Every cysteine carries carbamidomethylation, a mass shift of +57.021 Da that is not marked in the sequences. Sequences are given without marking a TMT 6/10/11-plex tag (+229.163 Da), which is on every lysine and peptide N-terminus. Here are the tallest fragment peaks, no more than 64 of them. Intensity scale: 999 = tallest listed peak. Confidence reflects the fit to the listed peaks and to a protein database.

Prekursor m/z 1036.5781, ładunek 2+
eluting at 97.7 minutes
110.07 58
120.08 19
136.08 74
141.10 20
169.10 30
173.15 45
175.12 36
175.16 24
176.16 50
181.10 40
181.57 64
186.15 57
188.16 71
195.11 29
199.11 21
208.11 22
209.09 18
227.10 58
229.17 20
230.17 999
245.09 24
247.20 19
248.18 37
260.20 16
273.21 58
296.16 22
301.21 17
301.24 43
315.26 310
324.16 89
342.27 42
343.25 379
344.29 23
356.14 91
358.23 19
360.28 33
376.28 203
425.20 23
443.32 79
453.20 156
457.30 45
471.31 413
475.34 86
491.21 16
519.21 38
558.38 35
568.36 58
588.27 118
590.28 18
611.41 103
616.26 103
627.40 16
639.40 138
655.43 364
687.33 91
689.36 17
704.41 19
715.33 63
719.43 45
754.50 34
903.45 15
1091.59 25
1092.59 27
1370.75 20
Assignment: IQPAPPEEYVPM[Oxidation]VK
Estimated confidence: 0.99
Modified residues: oxidation on M12 | Calculated monoisotopic mass: 2071.1429 Da | Intensity explained: 73% | Cleavages seen: 8 of 13 | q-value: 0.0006 | Protein: Focal adhesion kinase 1 (Ptk2, P34152) | Position in protein: 942-955 | Species: Mus musculus | Residues whose order the peaks leave open: P5-E8, Y9-V10, P11-M12
Assigned peaks: 376.28 (y1) | 475.34 (y2) | 719.43 (y4) | 343.25 (b1) | 471.31 (b2) | 568.36 (b3) | 639.40 (b4) | 1091.59 (b8) | 558.38 (y3-CH4SO) | 655.43 (y4-CH4SO) | 754.50 (y5-CH4SO) | 1092.59 (y7-H2O) | 315.26 (a1) | 443.32 (a2) | 611.41 (a4) | 324.16 (int PPE) | 356.14 (int PEE) | 453.20 (int PPEE) | 519.21 (int PEEY) | 616.26 (int PPEEY) | 715.33 (int PPEEYV) | 136.08 (imm Y) | 230.17 (whole tag)

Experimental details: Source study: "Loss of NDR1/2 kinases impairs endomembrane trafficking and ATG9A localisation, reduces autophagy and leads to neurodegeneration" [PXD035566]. Biological source: Mus musculus. Sample conditions: strain: C57BL/6J background; material: hippocampus; time: postnatal day 20; extract: total proteome (phospho-enrichment flow-through), high-pH reversed-phase fraction; tmt mix: 5 control and 5 Ndr1/2 double knockout hippocampi; fraction: high-pH fraction 4. Digestion was done with trypsin. Instrument and fragmentation method: Orbitrap Eclipse, HCD.